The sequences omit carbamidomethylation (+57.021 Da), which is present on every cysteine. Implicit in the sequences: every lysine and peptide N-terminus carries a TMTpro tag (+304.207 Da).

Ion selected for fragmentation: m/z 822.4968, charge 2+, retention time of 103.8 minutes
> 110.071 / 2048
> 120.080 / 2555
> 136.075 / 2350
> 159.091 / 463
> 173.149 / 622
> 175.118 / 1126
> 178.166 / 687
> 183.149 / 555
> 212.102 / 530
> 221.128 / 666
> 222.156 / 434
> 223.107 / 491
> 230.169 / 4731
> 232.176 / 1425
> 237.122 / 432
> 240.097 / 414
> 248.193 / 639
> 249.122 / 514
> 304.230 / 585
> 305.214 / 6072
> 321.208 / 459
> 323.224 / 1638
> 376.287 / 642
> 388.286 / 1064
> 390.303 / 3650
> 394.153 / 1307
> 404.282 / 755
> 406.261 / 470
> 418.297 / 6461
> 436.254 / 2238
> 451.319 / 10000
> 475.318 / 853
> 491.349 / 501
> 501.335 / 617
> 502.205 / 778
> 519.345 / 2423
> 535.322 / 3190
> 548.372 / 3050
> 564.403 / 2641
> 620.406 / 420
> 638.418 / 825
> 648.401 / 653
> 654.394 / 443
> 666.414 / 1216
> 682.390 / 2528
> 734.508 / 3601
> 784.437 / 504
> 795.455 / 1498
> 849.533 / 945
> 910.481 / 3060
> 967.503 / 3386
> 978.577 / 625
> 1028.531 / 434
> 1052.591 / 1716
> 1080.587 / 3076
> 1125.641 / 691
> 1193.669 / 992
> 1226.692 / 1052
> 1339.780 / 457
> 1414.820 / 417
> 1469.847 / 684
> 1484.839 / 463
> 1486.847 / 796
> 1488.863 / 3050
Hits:
  LTFEN[Deamidated]GLLK (99%)
Mods: deamidation on N5
Formula: C64[13C]14H128N12[15N]4O21
Backbone bonds with an ion: 8 of 8
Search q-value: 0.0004
Protein: Cation-independent mannose-6-phosphate receptor (Igf2r, Q07113)
Precursor neutral mass: 1642.979 Da
Order not fixed by the main ion series: none
Marked peaks: 451.319 (y1); 418.297 (b1); 305.214 (intact tag); 390.303 (a1); 734.508 (y4); 967.503 (b6); 1080.587 (b7); 910.481 (b5); 564.403 (y2); 120.080 (immonium F); 519.345 (b2); 1052.591 (a7); 795.455 (b4); 666.414 (b3); 1226.692 (y8); 1193.669 (b8); 849.533 (y5); 638.418 (a3); 1125.641 (y7); 221.128 (int. TF-CO); 648.401 (b3-H2O); 978.577 (y6); 501.335 (b2-H2O); 249.122 (int. TF); 491.349 (a2)

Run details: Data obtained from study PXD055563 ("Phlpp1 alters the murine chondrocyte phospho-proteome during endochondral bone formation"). This sample is of Mus musculus origin. Sample conditions: material: chondrocytes; extract: total protein (unenriched); fraction: 10. Proteins were cut into peptides with trypsin. These spectra were measured on Orbitrap Fusion Lumos.